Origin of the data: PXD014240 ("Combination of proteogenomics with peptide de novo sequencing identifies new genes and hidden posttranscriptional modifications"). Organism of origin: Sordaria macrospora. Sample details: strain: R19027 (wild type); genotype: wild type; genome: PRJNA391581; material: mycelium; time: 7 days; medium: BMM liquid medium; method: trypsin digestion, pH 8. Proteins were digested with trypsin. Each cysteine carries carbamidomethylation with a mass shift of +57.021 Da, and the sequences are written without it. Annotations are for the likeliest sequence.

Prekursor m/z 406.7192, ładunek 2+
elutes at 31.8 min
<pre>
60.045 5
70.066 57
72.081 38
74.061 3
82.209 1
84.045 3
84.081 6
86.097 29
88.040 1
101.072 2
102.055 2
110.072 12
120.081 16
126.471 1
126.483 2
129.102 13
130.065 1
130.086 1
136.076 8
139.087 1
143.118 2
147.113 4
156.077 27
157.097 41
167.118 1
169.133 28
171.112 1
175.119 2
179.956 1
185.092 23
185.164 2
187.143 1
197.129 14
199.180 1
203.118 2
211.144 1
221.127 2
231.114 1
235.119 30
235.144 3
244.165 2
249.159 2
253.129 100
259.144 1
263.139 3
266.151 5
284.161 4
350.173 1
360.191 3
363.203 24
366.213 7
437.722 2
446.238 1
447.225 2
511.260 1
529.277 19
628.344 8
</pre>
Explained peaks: y(1) +H 156.077, y(2) +P 253.129, y(3) +L 366.213, y(4) +Y 529.277, y(5) +V 628.344, y(6)(2+) +P 363.203, b(2) +SP 185.092, b(3) +V 284.161, b(4) +Y 447.225, y(2)-H2O 235.119, b(3)-H2O 266.151, a(1) 60.045, a(2) 157.097, int PV-CO 169.133, int PV 197.129, int LP 211.144, int VY-CO 235.144, int VY 263.139, int PVY 360.191, P immonium 70.066, V immonium 72.081, L/I immonium 86.097, H immonium 110.072, Y immonium 136.076
Leading candidate: SPVYLPH
Confidence in the match: near certain, 99%
Modified residues: none
Theoretical neutral mass: 811.4228 Da
Precursor error: +1.2 ppm
Bonds covered: 6 of 6
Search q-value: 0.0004
Termini: one end was not made by the enzyme